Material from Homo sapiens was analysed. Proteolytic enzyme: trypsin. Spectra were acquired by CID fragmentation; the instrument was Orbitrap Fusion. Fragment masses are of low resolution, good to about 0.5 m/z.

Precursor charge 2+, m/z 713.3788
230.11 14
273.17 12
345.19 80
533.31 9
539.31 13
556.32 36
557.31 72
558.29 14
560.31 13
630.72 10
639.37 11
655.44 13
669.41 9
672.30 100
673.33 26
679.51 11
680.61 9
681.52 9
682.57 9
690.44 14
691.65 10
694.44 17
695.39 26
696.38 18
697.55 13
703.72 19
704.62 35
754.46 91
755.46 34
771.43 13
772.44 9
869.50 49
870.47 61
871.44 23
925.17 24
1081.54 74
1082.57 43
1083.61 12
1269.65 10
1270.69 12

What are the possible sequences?
1. (+229.16)-DPDDVVPVGQR - 0.99

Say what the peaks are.
556.32 (y5+), 655.44 (y6+), 754.46 (y7+), 869.50 (y8+), 1081.54 (y10+), 345.19 (b1+), 557.31 (b3+), 672.30 (b4+), 771.43 (b5+), 870.47 (b6+), 539.31 (b3-H2O+ or y5-NH3+), 704.62 (prec-H2O++), 558.29 (b3+ 13C), 673.33 (b4+ 13C), 755.46 (y7+ 13C), 871.44 (b6+ 13C), 1082.57 (y10+ 13C)

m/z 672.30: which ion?
m/z 672.30 is b4+: the first 4 residues (DPDD), charge 1+.

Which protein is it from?
Integral membrane protein 2B (ITM2B, Q9Y287), residues 40 to 50.

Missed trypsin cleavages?
No site was missed.

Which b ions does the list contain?
b1, b3, b4, b5 and b6.